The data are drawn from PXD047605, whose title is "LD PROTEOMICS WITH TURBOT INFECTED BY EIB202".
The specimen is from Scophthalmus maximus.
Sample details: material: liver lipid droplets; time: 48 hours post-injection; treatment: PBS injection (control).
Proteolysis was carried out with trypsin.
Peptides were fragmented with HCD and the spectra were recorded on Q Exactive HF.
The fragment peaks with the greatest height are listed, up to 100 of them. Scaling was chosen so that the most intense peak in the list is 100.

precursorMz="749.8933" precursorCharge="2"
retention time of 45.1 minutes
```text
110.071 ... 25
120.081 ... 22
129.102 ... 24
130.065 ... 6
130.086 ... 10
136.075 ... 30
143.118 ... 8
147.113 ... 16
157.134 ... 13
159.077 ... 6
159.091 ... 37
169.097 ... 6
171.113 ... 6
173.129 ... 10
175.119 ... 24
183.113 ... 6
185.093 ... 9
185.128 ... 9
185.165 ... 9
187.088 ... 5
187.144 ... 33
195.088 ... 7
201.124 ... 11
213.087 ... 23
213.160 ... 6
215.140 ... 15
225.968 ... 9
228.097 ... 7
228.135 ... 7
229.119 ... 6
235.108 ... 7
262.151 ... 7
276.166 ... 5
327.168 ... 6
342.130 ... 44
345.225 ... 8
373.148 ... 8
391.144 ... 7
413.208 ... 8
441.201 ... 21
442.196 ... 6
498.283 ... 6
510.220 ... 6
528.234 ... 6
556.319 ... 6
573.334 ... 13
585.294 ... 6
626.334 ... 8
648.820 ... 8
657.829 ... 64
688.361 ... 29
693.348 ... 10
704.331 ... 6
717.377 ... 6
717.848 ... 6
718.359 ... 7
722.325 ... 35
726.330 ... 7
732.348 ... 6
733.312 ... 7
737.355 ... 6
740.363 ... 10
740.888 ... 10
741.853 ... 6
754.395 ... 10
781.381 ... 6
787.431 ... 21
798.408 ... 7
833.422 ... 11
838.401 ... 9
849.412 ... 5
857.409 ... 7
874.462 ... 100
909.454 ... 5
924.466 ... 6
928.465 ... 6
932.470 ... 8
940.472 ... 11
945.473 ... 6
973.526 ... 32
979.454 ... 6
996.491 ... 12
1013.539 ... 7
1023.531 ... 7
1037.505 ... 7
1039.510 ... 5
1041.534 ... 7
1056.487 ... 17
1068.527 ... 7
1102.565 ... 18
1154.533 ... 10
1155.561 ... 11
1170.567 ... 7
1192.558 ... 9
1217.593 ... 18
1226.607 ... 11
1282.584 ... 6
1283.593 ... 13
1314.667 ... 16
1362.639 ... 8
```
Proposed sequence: LAPDEVSVDIDAVR
Estimated probability: 99%
Also possible: none
Intensity explained: 36%
Backbone bonds with an ion: 11 of 13
Order not fixed by the main ion series: I10-D11, A12-V13
Peak labels: {"157.134": "a2+", "175.119": "y1+", "185.128": "b2+", "342.130": "PDE internal", "345.225": "y3+", "441.201": "PDEV internal", "573.334": "y5+", "648.820": "y12-H2O++", "657.829": "y12++", "688.361": "y6+", "693.348": "y13++", "740.888": "prec-H2O++", "787.431": "y7+", "874.462": "y8+", "973.526": "y9+", "1102.565": "y10+", "1217.593": "y11+", "1314.667": "y12+"}